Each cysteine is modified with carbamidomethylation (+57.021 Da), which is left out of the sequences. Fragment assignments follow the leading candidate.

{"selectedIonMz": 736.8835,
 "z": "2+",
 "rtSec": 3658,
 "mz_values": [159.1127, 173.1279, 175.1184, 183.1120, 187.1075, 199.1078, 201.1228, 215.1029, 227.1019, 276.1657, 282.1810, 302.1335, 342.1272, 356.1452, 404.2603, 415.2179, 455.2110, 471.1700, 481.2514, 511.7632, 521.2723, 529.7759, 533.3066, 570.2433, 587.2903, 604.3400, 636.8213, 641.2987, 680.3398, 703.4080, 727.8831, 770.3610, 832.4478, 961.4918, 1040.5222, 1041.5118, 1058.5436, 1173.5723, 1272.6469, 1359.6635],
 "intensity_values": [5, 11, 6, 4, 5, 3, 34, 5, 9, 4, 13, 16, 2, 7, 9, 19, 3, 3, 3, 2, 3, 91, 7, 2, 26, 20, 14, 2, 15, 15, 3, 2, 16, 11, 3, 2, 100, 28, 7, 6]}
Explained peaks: 175.1184: y1 +R, 276.1657: y2 +T, 404.2603: y3 +K, 533.3066: y4 +E, 604.3400: y5 +A, 703.4080: y6 +V, 832.4478: y7 +E, 961.4918: y8 +E, 481.2514: y8++, 1058.5436: y9 +P, 529.7759: y9++, 1173.5723: y10 +D, 587.2903: y10++, 1272.6469: y11 +V, 636.8213: y11++, 1359.6635: y12 +S, 680.3398: y12++, 201.1228: b2 +IS, 415.2179: b4 +VD, 770.3610: b7 +PEE, 1041.5118: y9-NH3, 183.1120: b2-H2O, 282.1810: b3-H2O, 173.1279: a2, 727.8831: p-H2O++, 159.1127: internal SV-CO, 187.1075: internal SV, 199.1078: internal PE-CO, 215.1029: internal VD, 227.1019: internal PE, 302.1335: internal SVD, 342.1272: internal DPE, 356.1452: internal PEE, 455.2110: internal PEEV, 471.1700: internal DPEE
ID: ISVDPEEVAEKTR
Assignment confidence: high, 99%
Next best: n/a
Modified residues: none
Theoretical neutral mass: 1471.7518 Da
Bonds covered: 12 of 12
Protein match: NADP-dependent malic enzyme (Conversion of malate into pyruvate) (BATR1942_12395, A0ABN3ZC88)
Residues: 391-403

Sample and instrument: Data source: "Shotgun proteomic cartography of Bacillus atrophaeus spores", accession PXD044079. In terms of species, the sample is from Bacillus atrophaeus ATCC 9372. Recorded for this sample: strain: ATCC 9372; material: spores; extract: SDS-PAGE single band, trypsin digest. Digestion was done with trypsin. Acquired on Q Exactive HF.